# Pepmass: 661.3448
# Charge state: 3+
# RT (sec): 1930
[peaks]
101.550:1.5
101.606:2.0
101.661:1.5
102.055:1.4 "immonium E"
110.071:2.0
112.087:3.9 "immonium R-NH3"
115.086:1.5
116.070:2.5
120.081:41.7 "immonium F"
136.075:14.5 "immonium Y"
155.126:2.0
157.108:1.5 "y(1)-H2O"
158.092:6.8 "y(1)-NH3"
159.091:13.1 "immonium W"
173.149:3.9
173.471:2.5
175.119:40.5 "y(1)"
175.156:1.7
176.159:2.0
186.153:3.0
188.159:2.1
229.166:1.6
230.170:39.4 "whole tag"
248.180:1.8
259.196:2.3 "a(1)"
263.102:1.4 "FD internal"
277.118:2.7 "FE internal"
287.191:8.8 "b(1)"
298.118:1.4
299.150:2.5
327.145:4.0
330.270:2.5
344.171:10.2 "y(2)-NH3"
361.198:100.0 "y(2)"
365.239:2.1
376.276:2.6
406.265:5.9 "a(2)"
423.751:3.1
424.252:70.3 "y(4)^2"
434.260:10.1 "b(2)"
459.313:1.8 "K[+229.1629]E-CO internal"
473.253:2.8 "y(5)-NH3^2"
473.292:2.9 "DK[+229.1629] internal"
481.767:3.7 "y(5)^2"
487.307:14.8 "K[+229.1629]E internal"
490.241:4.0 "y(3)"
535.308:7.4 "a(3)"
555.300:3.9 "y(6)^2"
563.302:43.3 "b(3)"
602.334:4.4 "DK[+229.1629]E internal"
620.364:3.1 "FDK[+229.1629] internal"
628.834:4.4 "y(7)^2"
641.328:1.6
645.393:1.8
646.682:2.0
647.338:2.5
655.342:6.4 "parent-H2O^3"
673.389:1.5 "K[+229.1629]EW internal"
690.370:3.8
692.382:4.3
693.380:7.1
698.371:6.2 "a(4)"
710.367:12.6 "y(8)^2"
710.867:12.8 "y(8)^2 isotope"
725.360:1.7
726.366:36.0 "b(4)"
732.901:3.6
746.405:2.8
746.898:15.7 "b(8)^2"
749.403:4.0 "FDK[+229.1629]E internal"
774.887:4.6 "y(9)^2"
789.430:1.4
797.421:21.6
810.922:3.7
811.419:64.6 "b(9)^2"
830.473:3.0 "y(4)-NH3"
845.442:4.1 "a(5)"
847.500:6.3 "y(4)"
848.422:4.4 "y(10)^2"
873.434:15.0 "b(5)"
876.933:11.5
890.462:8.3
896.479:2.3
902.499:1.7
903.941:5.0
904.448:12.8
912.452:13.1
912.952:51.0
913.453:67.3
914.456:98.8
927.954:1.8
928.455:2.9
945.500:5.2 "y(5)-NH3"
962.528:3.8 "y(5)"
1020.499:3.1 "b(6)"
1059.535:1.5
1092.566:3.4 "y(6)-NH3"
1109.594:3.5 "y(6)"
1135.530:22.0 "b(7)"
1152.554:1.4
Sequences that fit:
  [+229.1629]-GFEYFFDK[+229.1629]EWR - 99%
Modified residues: a TMT 6/10/11-plex tag on the N-terminus and a TMT 6/10/11-plex tag on K8
Formula: C91[13C]8H134N18[15N]2O23
Theoretical neutral mass: 1981.0140 Da
Precursor error: -0.7 ppm
Share of listed intensity explained: 65%
Organism: Chaetomium thermophilum
Precursor neutral mass: 1981.013 Da
Order not shown by the fragments: none

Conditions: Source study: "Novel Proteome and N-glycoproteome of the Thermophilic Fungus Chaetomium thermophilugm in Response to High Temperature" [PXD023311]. Biological source: Thermochaetoides thermophila. The sample: strain: CGMCC 3.17990; material: mycelium; medium: CCM medium; time: 3 days growth; temperature: 30, 50 and 55 °C mixed in one TMT set; fraction: 13. The peptides result from digestion with trypsin. MS instrument: Q Exactive Plus | fragmentation: HCD.